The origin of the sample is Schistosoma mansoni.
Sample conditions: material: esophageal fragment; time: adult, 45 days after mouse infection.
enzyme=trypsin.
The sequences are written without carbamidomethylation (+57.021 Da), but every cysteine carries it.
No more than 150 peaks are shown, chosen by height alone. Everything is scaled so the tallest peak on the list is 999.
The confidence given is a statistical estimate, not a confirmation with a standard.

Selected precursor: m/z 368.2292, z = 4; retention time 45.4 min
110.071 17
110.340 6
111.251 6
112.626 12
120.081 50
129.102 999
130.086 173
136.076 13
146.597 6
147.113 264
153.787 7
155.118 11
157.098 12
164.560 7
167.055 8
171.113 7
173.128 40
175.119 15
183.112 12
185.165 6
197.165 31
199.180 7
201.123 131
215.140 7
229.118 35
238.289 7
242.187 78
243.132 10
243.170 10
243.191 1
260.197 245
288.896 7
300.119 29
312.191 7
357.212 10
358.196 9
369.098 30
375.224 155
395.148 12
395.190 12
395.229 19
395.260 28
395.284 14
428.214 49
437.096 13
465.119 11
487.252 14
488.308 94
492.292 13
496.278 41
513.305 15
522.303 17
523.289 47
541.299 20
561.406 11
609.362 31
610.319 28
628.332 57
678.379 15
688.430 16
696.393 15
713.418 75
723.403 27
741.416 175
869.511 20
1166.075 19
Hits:
  IKPSDKISLLDLK, probability 99%
Formula: C67H120N16O20; Calculated mass: 1468.8865 Da; Mass error: +0.8 ppm; Matched intensity: 68%; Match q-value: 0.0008; From protein: Aconitate hydratase, mitochondrial (A0A3Q0KGR3); Location: 712-724; Measured neutral mass: 1468.888 Da; Order taken from the database: I1-K2, P3-D5, K6-I7
Peak assignments:
129.102  y1-H2O
130.086  y1-NH3
147.113  y1
242.187  b2
243.170  y2-NH3
243.191  b2 13C
260.197  y2
300.119  internal-PSD
357.212  y3-H2O
358.196  y3-NH3
375.224  y3
428.214  internal-KPSD
488.308  y4
513.305  a5
523.289  b5-H2O
541.299  b5
628.332  internal-PSDKIS
688.430  y6
869.511  b8